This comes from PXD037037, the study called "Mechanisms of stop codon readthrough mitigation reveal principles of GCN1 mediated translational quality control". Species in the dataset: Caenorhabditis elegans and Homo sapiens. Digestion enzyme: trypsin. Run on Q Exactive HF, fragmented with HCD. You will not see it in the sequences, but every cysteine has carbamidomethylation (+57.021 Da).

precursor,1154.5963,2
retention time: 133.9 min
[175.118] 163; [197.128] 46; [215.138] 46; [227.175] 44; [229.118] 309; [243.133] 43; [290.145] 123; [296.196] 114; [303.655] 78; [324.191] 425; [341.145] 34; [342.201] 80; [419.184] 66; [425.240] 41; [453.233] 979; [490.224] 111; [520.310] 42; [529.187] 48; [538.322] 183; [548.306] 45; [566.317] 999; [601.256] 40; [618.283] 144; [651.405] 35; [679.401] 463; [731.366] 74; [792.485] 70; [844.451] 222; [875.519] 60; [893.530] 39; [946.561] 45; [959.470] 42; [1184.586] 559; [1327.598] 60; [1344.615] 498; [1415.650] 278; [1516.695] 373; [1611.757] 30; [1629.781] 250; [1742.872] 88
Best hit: [Gln->pyro-Glu]-QLVEIILTACPQDLIQAEDR
Estimated probability: 0.99
Mods: cyclisation to pyroglutamate on the N-terminus
Theoretical neutral mass: 2307.1780 Da
Mass error: -0.0 ppm
Backbone bonds with an ion: 16 of 19
Protein match: Nuclear pore complex protein Nup205 (NUP205, Q92621)
Species: Homo sapiens
Precursor neutral mass: 2307.178 Da
Residues whose order the peaks leave open: Q1-V3, P11-Q12
Ion assignments: 566.317 [b5], 453.233 [b4], 1184.586 [y10], 1344.615 [y11], 679.401 [b6], 324.191 [b3], 1516.695 [y13], 229.118 [int(VE)], 1415.650 [y12], 1629.781 [y14], 844.451 [y7], 538.322 [a5], 175.118 [y1], 618.283 [y5], 290.145 [y2], 296.196 [a3], 490.224 [y4], 1742.872 [y15], 342.201 [int(LVE)], 731.366 [y6], 792.485 [b7], 419.184 [y3], 875.519 [b8-18], 1327.598 [y11-17], 215.138 [int(LT)], 197.128 [a2], 946.561 [b9-18], 548.306 [b5-18], 227.175 [int(II)], 243.133 [int(EI)], 959.470 [y8], 425.240 [a4], 601.256 [y5-17], 893.530 [b8], 651.405 [a6], 341.145 [int(PQD)]